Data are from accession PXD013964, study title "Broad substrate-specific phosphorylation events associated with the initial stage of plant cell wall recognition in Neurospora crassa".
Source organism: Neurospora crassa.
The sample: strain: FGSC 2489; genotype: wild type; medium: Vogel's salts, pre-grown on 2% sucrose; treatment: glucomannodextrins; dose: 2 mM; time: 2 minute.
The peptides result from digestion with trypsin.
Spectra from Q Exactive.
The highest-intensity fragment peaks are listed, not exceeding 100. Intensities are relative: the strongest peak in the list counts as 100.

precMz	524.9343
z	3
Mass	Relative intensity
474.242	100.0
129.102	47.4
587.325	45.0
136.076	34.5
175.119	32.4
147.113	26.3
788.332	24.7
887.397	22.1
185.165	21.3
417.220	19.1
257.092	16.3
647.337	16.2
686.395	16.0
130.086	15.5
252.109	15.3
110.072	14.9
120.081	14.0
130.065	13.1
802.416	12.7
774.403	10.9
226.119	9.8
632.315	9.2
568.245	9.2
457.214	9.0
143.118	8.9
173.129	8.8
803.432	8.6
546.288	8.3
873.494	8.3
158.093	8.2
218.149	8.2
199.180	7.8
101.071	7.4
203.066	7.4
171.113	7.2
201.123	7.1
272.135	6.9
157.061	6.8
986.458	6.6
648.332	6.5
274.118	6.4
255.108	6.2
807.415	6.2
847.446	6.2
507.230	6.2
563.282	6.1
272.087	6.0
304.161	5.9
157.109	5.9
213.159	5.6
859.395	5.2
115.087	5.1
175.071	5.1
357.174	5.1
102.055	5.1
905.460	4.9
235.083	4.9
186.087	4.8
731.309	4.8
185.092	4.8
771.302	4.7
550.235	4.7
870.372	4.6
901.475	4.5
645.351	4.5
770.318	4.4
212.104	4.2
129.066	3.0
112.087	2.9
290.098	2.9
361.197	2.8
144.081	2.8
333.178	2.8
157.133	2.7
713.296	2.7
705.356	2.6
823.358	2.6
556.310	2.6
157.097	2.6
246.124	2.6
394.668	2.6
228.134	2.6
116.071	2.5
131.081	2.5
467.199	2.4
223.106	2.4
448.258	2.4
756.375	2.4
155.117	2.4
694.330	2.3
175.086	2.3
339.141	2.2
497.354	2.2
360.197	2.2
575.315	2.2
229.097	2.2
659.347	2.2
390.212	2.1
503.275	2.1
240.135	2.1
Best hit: NHSQTYGVVIGGANR
Reliability: 0.99
Modified residues: none
Molecular formula: C66H105N23O22
Share of listed intensity explained: 58%
Bonds covered: 12 of 14
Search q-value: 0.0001
Taxon: Neurospora crassa
Order not shown by the fragments: N1-H2, A13-N14
Peak identities: {"101.07": "Imm-Q", "110.07": "Imm-H", "112.09": "Imm-R-NH3", "129.07": "internal GA", "129.10": "internal GV-CO", "136.08": "Imm-Y", "143.12": "internal IG-CO", "157.10": "internal GV", "157.11": "y1-H2O", "158.09": "y1-NH3", "171.11": "internal IG", "175.12": "y1", "185.17": "internal VI-CO", "186.09": "internal AN", "213.16": "internal VI", "228.13": "internal IGG", "235.08": "b2-NH3", "252.11": "b2", "272.14": "y2-NH3", "339.14": "b3", "360.20": "y3", "394.67": "b7++", "417.22": "y4", "457.21": "y5-NH3", "467.20": "b4", "474.24": "y5", "503.28": "y10++", "550.24": "b5-H2O", "568.25": "b5", "587.33": "y6", "686.40": "y7", "713.30": "b6-H2O", "731.31": "b6", "770.32": "b7-H2O", "771.30": "b7-NH3", "788.33": "b7", "870.37": "b8-NH3", "887.40": "b8", "986.46": "b9"}